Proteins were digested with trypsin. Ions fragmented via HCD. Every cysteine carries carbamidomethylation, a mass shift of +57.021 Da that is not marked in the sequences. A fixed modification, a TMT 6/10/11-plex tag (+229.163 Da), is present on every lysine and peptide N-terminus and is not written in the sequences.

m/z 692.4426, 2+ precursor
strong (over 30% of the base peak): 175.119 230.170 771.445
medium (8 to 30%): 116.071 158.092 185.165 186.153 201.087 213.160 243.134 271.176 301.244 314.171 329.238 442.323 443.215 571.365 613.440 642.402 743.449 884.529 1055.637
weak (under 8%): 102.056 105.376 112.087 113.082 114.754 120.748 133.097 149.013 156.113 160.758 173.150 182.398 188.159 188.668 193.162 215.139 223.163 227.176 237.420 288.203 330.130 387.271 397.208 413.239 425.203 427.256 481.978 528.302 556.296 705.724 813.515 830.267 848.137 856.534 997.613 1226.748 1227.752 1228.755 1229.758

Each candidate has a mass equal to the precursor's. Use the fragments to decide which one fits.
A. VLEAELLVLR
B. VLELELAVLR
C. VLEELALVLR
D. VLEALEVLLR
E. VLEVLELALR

Choice A, VLEAELLVLR.

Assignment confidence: 99%
Matched peaks: {"102.056": "E immonium", "112.087": "R-NH3 immonium", "158.092": "y_1-NH3", "175.119": "y_1", "185.165": "int LV-CO", "201.087": "int EA", "213.160": "int LV", "215.139": "int LE-CO", "227.176": "int LL", "230.170": "tag ion", "243.134": "int LE", "271.176": "y_2-NH3", "288.203": "y_2", "301.244": "a_1", "314.171": "int LEA", "329.238": "b_1", "330.130": "int EAE", "387.271": "y_3", "427.256": "int AELL", "442.323": "b_2", "443.215": "int LEAE", "571.365": "b_3", "613.440": "y_5", "642.402": "b_4", "743.449": "a_5", "771.445": "b_5", "813.515": "y_7", "856.534": "a_6", "884.529": "b_6", "997.613": "b_7", "1055.637": "y_9"}